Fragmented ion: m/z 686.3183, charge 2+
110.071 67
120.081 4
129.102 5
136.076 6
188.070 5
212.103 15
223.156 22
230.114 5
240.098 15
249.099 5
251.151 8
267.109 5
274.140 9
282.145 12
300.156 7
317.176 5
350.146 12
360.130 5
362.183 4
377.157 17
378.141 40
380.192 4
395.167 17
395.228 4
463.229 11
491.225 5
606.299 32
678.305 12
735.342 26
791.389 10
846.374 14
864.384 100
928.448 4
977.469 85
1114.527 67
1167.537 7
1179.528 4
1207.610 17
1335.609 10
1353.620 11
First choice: QEHIEESRTGW
Estimated probability: 0.99
Also possible: -
PTMs: none
Elemental formula: C58H86N18O21
Error: +0.4 ppm
Intensity explained: 77%
Bonds covered: 6 of 10
Measured neutral mass: 1370.622 Da
Residues whose order the peaks leave open: Q1-E2, S7-G10
Peak identities: 606.299 (y(5)); 735.342 (y(6)); 864.384 (y(7)); 977.469 (y(8)); 1114.527 (y(9)); 395.167 (b(3)); 1167.537 (b(10)); 846.374 (y(7)-18); 240.098 (b(2)-18); 377.157 (b(3)-18); 378.141 (b(3)-17); 491.225 (b(4)-17); 230.114 (a(2)); 223.156 (internal HI-28); 249.099 (internal EH-18); 251.151 (internal HI); 267.109 (internal EH); 362.183 (internal EHI-18); 380.192 (internal EHI); 110.071 (imm(H))

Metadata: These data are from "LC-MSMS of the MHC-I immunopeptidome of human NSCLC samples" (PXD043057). Source species: Homo sapiens. Sample details: material: lung tumor tissue; clinical group: non-small cell lung carcinoma; extract: MHC class I immunoprecipitation (W6/32), eluted peptides. The analysis was done without digesting the sample with a protease. Analysis was carried out on orbitrap.